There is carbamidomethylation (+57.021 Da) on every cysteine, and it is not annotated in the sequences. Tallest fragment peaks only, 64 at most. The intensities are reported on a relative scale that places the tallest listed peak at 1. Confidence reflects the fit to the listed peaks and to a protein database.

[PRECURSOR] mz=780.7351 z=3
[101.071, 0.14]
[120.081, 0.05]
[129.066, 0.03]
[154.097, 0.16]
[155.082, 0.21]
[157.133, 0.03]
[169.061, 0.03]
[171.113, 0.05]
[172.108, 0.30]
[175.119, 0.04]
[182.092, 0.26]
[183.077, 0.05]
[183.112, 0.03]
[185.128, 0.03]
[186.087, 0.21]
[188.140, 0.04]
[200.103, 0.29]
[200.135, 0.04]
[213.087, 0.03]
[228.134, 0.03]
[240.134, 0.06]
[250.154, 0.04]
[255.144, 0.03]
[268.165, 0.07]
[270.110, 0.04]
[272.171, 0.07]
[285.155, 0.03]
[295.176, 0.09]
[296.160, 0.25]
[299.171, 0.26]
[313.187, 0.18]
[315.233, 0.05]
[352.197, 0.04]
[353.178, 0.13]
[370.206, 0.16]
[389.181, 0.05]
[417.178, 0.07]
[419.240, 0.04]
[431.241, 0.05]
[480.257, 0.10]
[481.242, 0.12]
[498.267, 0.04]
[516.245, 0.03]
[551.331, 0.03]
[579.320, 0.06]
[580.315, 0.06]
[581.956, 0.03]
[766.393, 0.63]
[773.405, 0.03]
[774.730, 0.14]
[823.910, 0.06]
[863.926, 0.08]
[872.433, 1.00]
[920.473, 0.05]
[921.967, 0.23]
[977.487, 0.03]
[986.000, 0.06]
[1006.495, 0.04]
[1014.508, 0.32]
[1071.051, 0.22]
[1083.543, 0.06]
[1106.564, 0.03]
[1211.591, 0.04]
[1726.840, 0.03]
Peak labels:
101.071: a1
120.081: immonium F
157.133: int(AL-CO)
171.113: int(LG)
172.108: a2
175.119: y1
182.092: b2-H2O
183.077: b2-NH3
185.128: int(AL)
186.087: int(GQ)
200.103: b2
213.087: int(PD)
228.134: int(QV)
255.144: y2-NH3
270.110: int(PDG)
272.171: y2
285.155: int(GQV)
295.176: b3-H2O
296.160: b3-NH3
299.171: int(LGQ)
313.187: b3
352.197: b4-H2O
353.178: b4-NH3
370.206: b4
417.178: int(PDGF)
419.240: y3
480.257: b5-H2O
481.242: b5-NH3
498.267: b5
516.245: int(PDGFV)
579.320: b6-H2O
766.393: y12^2+
773.405: y6-NH3
774.730: p-H2O^3+
823.910: y13^2+
863.926: y14-NH3^2+
872.433: y14^2+
920.473: y7-NH3
921.967: y15^2+
977.487: y16-NH3^2+
986.000: y16^2+
1014.508: y17^2+
1071.051: y18^2+
1083.543: b19^2+
1106.564: y19^2+
1211.591: y9-NH3
1726.840: y14-NH3
Possible identities:
#1 QALGQVPDGFVQYFTNRFPR	very strong
PTMs: none
Chemical formula: C108H158N30O29
Calculated monoisotopic mass: 2339.1811 Da
Cleavages seen: 11 of 19
Taxon: Homo sapiens
Neutral mass: 2339.183 Da
Residues the ladder does not order: G9-R17

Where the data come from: The material is from Homo sapiens. Sample conditions: material: colon tissue; method: LC-MS/MS, Q Exactive HF. Digest: trypsin. Which fragmentation method? HCD.